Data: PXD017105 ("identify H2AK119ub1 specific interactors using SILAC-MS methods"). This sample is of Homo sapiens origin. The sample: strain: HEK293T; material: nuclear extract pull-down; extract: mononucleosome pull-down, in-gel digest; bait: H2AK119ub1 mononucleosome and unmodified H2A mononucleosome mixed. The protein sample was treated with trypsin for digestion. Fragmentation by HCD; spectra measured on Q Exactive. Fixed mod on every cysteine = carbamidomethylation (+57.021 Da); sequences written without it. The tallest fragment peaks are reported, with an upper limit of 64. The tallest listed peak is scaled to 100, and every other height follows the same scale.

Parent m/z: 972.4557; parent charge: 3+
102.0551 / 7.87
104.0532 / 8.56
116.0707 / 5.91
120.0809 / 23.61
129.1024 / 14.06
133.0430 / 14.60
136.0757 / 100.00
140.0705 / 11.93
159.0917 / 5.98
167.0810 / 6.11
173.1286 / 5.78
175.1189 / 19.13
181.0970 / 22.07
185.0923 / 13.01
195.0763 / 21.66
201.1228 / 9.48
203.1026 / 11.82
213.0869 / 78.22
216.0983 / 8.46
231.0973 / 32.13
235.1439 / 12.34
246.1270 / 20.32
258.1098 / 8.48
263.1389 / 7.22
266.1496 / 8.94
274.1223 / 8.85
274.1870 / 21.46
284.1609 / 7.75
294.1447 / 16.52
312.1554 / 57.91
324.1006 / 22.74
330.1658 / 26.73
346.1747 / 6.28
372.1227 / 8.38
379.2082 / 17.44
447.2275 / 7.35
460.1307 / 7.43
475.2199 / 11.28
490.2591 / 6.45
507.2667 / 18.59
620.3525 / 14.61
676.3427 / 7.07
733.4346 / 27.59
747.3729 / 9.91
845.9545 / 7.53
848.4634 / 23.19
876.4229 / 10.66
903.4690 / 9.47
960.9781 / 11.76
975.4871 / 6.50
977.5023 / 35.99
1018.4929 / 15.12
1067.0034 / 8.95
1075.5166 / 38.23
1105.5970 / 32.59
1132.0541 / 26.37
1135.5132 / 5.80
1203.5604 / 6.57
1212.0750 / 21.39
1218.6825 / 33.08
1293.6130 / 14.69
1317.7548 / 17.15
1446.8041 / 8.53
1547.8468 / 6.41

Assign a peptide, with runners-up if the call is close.
ETVYCLNDDDE(me)TEVLKEDIIQGFR (0.85)

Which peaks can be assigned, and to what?
175.1189 y1 | 379.2082 y3 | 507.2667 y4 | 620.3525 y5 | 733.4346 y6 | 848.4634 y7 | 977.5023 y8 | 1105.5970 y9 | 1218.6825 y10 | 1317.7548 y11 | 1446.8041 y12 | 1547.8468 y13 | 845.9545 y14++ | 903.4690 y15++ | 960.9781 y16++ | 1018.4929 y17++ | 1075.5166 y18++ | 1132.0541 y19++ | 1212.0750 y20++ | 1293.6130 y21++ | 231.0973 b2 | 330.1658 b3 | 1067.0034 y18-NH3++ | 1203.5604 y20-NH3++ | 213.0869 b2-H2O | 312.1554 b3-H2O | 475.2199 b4-H2O | 102.0551 a1 | 203.1026 a2 | 173.1286 int(TV-CO) | 201.1228 int(TV) | 235.1439 int(VY-CO) | 246.1270 int(CL-CO) | 263.1389 int(VY) | 274.1223 int(CL) | 324.1006 int(YC) | 460.1307 int(NDDD) | 120.0809 F immonium | 133.0430 C(cam) immonium | 136.0757 Y immonium

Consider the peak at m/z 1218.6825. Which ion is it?
The m/z 1218.6825 peak is y10, meaning the last 10 residues (LKEDIIQGFR), charge 1+.

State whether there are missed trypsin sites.
1 left uncut: after K16.

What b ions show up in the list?
b2 and b3.